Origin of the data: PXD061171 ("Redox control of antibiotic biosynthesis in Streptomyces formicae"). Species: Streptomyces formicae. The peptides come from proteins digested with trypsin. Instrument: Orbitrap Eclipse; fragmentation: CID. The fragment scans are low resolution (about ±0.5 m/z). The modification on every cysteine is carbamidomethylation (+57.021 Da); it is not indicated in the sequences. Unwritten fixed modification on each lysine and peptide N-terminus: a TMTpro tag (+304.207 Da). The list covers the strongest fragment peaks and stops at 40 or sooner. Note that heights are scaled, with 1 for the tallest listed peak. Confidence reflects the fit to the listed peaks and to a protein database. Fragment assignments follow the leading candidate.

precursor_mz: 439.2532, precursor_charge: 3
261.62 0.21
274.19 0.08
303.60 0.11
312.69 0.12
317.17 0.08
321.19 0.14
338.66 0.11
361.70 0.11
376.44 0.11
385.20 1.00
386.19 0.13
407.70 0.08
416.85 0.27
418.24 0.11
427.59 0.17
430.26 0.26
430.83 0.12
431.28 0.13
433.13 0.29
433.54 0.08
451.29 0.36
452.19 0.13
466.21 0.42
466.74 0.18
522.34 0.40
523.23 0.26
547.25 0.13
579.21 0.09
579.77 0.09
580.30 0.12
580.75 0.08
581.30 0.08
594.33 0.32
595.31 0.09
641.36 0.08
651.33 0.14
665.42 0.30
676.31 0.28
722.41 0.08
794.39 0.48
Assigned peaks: 385.20 [y3], 522.34 [y4], 261.62 [y4²⁺], 651.33 [y5], 722.41 [y6], 361.70 [y6²⁺], 594.33 [b3], 665.42 [b4], 794.39 [b5], 466.21 [b6²⁺], 433.54 [parent-H2O³⁺], 386.19 [y3 iso1], 595.31 [b3 iso1]
Potential peptides:
1) AFAAEHPLR (0.99)
PTMs: only the fixed ones
Elemental formula: C54[13C]7H95N15[15N]2O15
Calculated mass: 1314.7369 Da
Precursor error: +0.7 ppm
Share of listed intensity explained: 48%
Backbone bonds with an ion: 4 of 8
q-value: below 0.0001
Protein: Putative regulatory protein (KY5_5462, A0A291QFA1)
Protein positions: 239-247
Species: Streptomyces formicae
Neutral mass: 1314.738 Da